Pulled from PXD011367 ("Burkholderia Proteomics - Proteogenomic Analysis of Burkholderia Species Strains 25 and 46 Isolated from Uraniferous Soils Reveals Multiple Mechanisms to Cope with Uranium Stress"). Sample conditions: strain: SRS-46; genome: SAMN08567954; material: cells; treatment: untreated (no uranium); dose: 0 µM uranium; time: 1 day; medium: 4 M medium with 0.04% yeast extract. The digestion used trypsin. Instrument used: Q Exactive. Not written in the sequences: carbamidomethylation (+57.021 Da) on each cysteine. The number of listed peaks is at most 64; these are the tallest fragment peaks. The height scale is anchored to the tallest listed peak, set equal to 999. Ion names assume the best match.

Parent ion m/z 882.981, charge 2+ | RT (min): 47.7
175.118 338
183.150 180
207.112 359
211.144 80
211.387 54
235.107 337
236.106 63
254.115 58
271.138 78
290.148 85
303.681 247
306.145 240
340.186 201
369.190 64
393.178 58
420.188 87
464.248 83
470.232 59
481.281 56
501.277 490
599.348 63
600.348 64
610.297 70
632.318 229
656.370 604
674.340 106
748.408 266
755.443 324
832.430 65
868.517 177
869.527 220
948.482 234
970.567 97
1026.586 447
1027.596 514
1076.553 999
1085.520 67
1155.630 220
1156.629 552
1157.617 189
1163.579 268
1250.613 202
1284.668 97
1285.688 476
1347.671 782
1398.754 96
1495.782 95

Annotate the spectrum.
m/z 175.118: y1
m/z 254.115: b3-NH3
m/z 271.138: b3
m/z 290.148: y2
m/z 340.186: internal PLE
m/z 464.248: b5-NH3
m/z 481.281: b5
m/z 599.348: y5
m/z 656.370: y6
m/z 755.443: y7
m/z 868.517: y8
m/z 1026.586: y10
m/z 1027.596: y10 M+1
m/z 1155.630: y11
m/z 1284.668: y12

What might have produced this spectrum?
VGNPLEEGTLVGPLVDR, 99%
Another precursor seems to contribute: SFANPSSPFSLMPGATR, charge 2, m/z 883.93; its peaks: b2 235.107, b3 306.145, b4 420.188, y5 501.277, y6 632.318, y8 832.430, y10 1076.553, y11 1163.579, y12 1250.613, y13 1347.671